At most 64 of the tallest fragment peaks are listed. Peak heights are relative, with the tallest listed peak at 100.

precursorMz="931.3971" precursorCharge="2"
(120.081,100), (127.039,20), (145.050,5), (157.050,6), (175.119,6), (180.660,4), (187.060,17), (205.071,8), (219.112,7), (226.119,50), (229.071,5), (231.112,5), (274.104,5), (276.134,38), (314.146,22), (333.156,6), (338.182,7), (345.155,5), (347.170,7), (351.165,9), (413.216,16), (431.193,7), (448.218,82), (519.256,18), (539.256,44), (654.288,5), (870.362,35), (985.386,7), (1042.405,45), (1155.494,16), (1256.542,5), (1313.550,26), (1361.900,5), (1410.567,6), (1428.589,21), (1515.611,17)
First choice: GAFASN[Deamidated]GTLGDSEDSNYR
Probability correct: 99%
Molecular formula: C76H112N22O33 | Theoretical neutral mass: 1860.7762 Da | Protein: Glutaminase GtaA (AFUA_3G07030, Q4WWT9) | Location: 231-248 | Order not fixed by the main ion series: G1-F3, S12-E13
Fragment assignments: 120.081 (F immonium) | 175.119 (y1) | 219.112 (int AF) | 274.104 (int ASN[Deamidated]) | 276.134 (b3) | 338.182 (y2) | 347.170 (b4) | 539.256 (y4) | 654.288 (y5) | 870.362 (y7) | 985.386 (y8) | 1042.405 (y9) | 1155.494 (y10) | 1256.542 (y11) | 1313.550 (y12) | 1410.567 (b15) | 1428.589 (y13) | 1515.611 (y14)

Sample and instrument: Experimental condition: material: resting conidia. Peptides were generated by digestion with trypsin. Run on Q Exactive.